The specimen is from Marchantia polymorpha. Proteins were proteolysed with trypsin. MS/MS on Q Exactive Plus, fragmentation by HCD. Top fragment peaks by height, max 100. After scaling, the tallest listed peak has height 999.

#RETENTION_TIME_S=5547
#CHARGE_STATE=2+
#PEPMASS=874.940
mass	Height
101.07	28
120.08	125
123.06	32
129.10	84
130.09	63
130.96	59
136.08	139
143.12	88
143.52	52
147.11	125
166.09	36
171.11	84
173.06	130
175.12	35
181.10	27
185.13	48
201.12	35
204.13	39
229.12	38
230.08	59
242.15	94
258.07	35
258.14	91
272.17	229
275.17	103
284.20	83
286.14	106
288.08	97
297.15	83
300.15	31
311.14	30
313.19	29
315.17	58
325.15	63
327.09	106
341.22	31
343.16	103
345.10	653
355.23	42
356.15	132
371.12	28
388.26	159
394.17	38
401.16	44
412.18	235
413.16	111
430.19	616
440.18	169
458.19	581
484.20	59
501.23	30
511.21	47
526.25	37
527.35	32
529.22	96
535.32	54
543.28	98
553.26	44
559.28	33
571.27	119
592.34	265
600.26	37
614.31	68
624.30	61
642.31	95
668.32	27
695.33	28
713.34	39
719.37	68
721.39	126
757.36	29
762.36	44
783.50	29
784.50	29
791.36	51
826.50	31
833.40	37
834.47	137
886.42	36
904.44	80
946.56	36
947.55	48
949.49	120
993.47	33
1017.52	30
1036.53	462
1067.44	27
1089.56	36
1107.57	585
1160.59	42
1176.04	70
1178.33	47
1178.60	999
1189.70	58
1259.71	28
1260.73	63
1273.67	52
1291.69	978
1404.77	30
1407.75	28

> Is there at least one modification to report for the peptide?
No, none to report.

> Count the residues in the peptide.
Its length is 17 residues.

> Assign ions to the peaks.
147.11 [y1] | 275.17 [y2] | 388.26 [y3] | 535.32 [y4] | 592.34 [y5] | 721.39 [y6] | 834.47 [y7] | 949.49 [y8] | 1036.53 [y9] | 1107.57 [y10] | 1178.60 [y11] | 1291.69 [y12] | 1404.77 [y13] | 173.06 [b2] | 288.08 [b3] | 345.10 [b4] | 458.19 [b5] | 571.27 [b6] | 642.31 [b7] | 713.34 [b8] | 129.10 [y1-H2O] | 130.09 [y1-NH3] | 258.14 [y2-NH3] | 1089.56 [y10-H2O] | 1160.59 [y11-H2O] | 1273.67 [y12-H2O] | 327.09 [b4-H2O] | 440.18 [b5-H2O] | 553.26 [b6-H2O] | 624.30 [b7-H2O] | 695.33 [b8-H2O] | 430.19 [a5] | 543.28 [a6] | 614.31 [a7] | 143.12 [internal GI-CO] | 171.11 [internal GI] | 185.13 [internal IA] | 201.12 [internal DL-CO] | 229.12 [internal DL] | 230.08 [internal GDG] | 242.15 [internal LQ] | 284.20 [internal GII] | 286.14 [internal DGI] | 300.15 [internal LEG] | 343.16 [internal GDGI] | 355.23 [internal GIIA] | 101.07 [Imm-Q] | 120.08 [Imm-F]

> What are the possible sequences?
1. DGDGIIAASDLEGFLQK | near certain

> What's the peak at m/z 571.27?
mz=571.27; ion=b6; description=the first 6 residues (DGDGII), charge 1+

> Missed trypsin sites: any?
None were missed.